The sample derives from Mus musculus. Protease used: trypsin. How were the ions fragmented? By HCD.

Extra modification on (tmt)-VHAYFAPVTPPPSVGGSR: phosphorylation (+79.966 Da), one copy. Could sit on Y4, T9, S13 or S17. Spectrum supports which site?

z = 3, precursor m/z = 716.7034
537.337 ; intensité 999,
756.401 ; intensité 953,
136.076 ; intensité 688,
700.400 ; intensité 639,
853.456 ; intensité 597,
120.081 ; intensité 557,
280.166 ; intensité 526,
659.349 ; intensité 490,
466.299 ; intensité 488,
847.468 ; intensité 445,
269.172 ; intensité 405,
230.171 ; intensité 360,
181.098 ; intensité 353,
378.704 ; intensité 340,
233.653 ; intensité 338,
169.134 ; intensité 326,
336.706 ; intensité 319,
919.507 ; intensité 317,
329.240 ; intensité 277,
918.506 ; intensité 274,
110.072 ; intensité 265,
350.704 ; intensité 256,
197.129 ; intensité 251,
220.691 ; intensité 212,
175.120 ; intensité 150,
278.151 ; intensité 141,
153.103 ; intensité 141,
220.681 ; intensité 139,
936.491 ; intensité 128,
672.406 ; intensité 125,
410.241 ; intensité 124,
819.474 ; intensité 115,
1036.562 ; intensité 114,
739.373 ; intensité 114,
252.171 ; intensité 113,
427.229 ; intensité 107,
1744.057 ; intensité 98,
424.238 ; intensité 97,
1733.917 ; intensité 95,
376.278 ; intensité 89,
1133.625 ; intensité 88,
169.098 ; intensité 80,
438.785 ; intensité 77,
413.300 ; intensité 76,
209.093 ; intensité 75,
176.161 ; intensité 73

It sits on T9: (tmt)-VHAYFAPVT(ph)PPPSVGGSR. A modification at T9 accounts for y7 at 659.349, y8 at 756.401 and y9 at 853.456, whereas one at S13 does not. T9 fits b4 at 700.400, b5 at 847.468 and b6 at 918.506; the alternative, Y4, fails to. Judged by y7 at 659.349, y8 at 756.401 and y9 at 853.456, the fit is to T9 and not to S17.

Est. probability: 0.99
Ion assignments:
y1 175.120
y7 659.349
y8 756.401
y8(2+) 378.704
y9 853.456
y9(2+) 427.229
b1 329.240
b2 466.299
b2(2+) 233.653
b3 537.337
b3(2+) 269.172
b4 700.400
b4(2+) 350.704
b5 847.468
b5(2+) 424.238
b6 918.506
y8-NH3 739.373
y10-H3PO4 936.491
a4 672.406
a5 819.474
internal AP 169.098
internal PV-CO 169.134
internal PV 197.129
Imm-H 110.072
Imm-F 120.081
Imm-Y 136.076
intact tag 230.171
b6+i 919.507